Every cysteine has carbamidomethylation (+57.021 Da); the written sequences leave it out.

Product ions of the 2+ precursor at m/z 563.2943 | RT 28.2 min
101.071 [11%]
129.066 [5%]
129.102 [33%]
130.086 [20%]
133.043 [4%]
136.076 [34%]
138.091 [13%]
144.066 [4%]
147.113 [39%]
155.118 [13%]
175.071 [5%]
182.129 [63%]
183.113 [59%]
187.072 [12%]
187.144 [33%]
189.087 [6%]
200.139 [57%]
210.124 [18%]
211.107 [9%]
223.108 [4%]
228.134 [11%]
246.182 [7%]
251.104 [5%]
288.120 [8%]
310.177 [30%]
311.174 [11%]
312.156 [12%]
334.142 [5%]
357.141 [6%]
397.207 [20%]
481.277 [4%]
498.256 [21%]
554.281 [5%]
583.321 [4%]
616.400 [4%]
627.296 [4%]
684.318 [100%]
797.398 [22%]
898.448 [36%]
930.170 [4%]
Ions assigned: 101.07 [a1], 129.10 [y1-H2O], 130.09 [y1-NH3], 136.08 [Imm-Y], 147.11 [y1], 187.07 [int. GE], 189.09 [int. TS], 200.14 [a2], 210.12 [b2-H2O], 211.11 [b2-NH3], 223.11 [int. SY-CO], 228.13 [b2], 251.10 [int. SY], 288.12 [int. GET], 310.18 [y2], 311.17 [b3-H2O], 312.16 [b3-NH3], 397.21 [y3], 481.28 [b5-H2O], 498.26 [y4], 554.28 [parent-H2O(2+)], 627.30 [y5], 684.32 [y6], 797.40 [y7], 898.45 [y8]
Interpretation: QVTIGETSYK [near certain, 99%]
Modifications: none
Elemental formula: C49H80N12O18
Share of listed intensity explained: 70%
Bonds covered: 8 of 9
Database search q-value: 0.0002
Source protein: ATPase (TPE_2647, S6A982)

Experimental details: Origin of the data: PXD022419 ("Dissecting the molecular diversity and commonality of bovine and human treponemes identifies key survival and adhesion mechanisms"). The sample: organism: Treponema pedis; material: cell pellet. The protein sample was treated with trypsin for digestion. The experiment used Q Exactive as its mass spectrometer.